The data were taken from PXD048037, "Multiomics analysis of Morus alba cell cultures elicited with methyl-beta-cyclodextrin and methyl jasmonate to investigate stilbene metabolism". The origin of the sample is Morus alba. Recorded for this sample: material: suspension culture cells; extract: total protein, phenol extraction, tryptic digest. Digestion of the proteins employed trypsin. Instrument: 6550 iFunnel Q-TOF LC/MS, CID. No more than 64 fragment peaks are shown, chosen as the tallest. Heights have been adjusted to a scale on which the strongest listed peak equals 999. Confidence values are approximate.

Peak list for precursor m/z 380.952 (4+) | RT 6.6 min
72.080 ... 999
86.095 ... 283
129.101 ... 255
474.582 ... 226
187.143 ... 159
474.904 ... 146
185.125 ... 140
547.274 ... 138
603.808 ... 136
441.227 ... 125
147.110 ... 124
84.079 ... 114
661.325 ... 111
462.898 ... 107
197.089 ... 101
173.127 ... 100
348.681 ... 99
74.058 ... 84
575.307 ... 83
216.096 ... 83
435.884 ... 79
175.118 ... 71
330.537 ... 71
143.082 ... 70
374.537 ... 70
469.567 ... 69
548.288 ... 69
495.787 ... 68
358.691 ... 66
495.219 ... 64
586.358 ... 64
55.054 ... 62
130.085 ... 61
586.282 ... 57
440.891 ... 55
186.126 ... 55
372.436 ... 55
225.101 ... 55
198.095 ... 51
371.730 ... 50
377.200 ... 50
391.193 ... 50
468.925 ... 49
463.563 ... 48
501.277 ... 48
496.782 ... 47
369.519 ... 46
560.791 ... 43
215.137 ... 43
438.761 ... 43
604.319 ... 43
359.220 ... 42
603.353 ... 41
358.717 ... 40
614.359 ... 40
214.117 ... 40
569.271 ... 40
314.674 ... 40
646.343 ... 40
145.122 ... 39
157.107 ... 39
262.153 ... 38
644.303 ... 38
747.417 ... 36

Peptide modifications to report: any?
The answer is no.

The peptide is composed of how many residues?
Its length is 13 residues.

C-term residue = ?
K (lysine).

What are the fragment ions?
72.08 [V immonium], 86.10 [L/I immonium], 129.10 [y1-H2O], 474.58 [y12+++], 603.81 [y10++], 147.11 [y1], 173.13 [a2], 74.06 [y1++], 495.79 [y8++], 130.09 [y1-NH3], 440.89 [y11+++], 747.42 [y6]

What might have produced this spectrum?
VTNSEDKTELKEK (0.98)

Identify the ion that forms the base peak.
m/z 72.080: V immonium, the immonium ion of valine.

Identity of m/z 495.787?
The signal at m/z 495.787 corresponds to y8++, namely the last 8 residues (DKTELKEK), charge 2+.

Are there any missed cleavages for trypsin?
No cut occurred after K7 and K11, so the count is 2.

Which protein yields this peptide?
Chalcone synthase (A0A088S7K6), residues 49 to 61 (not unique: other genes encoding it, 5).